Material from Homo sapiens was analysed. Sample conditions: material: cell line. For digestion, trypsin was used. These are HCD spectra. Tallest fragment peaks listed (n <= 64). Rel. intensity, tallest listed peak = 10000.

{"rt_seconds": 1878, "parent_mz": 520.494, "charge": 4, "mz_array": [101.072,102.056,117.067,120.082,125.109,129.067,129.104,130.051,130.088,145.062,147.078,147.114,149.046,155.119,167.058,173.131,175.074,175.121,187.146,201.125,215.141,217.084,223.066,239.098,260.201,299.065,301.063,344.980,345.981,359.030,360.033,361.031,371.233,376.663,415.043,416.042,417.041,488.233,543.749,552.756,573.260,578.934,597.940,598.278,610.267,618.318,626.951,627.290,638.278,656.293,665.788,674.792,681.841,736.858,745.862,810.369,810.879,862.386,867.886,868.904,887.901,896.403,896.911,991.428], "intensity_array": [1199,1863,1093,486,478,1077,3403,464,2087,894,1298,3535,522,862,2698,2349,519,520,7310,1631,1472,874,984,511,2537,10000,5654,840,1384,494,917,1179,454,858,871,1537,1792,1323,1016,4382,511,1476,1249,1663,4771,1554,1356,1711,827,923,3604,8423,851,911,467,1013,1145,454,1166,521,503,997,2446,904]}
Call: LSSGN(+0.98)EENKKEEDNDEIK [65%]; else LSSGNEEN(+0.98)KKEEDNDEIK [35%]
Protein match: Cysteine and histidine-rich domain-containing protein 1 (CHORDC1, Q9UHD1)
Species: Homo sapiens
Measured neutral mass: 2077.947 Da
Ions assigned (best match):
  147.11 y1
  260.20 y2
  618.32 y5
  862.39 y7
  991.43 y8
  745.86 y12++
  810.37 y13++
  867.89 y14++
  578.93 y14+++
  896.40 y15++
  597.94 y15+++
  626.95 y16+++
  201.13 b2
  129.10 y1-H2O
  130.09 y1-NH3
  371.23 y3-H2O
  736.86 y12-H2O++
  887.90 y15-NH3++
  173.13 a2
  102.06 immonium E
  598.28 y15+++ isotope
  627.29 y16+++ isotope